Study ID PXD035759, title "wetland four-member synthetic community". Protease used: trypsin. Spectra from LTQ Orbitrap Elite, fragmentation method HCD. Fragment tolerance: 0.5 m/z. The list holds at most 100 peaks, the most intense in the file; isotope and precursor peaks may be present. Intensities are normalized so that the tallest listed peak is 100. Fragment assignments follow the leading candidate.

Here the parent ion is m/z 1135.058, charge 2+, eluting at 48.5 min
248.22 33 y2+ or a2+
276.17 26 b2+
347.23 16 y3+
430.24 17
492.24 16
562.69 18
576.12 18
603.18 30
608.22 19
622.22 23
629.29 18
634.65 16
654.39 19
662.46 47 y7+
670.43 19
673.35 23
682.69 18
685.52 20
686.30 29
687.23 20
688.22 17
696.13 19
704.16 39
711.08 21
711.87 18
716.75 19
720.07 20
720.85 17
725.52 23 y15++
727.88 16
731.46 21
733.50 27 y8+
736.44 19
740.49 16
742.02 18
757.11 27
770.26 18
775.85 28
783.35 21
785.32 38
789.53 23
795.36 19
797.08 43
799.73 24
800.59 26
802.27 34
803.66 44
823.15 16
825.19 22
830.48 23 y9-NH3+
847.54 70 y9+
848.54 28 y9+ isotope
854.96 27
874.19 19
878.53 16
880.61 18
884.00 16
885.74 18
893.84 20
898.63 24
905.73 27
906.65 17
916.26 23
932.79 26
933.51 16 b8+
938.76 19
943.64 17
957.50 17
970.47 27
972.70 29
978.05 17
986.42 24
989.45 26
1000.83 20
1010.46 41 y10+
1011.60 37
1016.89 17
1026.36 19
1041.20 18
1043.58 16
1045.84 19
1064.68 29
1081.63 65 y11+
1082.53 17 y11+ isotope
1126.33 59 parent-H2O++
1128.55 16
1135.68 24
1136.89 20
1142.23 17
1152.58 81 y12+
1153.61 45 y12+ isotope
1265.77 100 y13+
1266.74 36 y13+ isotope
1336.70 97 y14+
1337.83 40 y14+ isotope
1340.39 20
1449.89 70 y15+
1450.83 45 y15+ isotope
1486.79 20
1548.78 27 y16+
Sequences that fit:
1) QFDNDTVLALAAYNAGSGNVTK, high
Explained intensity: 38%
From protein: Lytic transglycosylase catalytic (Ccel_2073, B8I3Y5)
Location: 130-151
Protein's organism: Ruminiclostridium cellulolyticum
Precursor neutral mass: 2268.101 Da
Stretches of unproven order: Q1-F2, D3-T6, G16-N19, V20-K22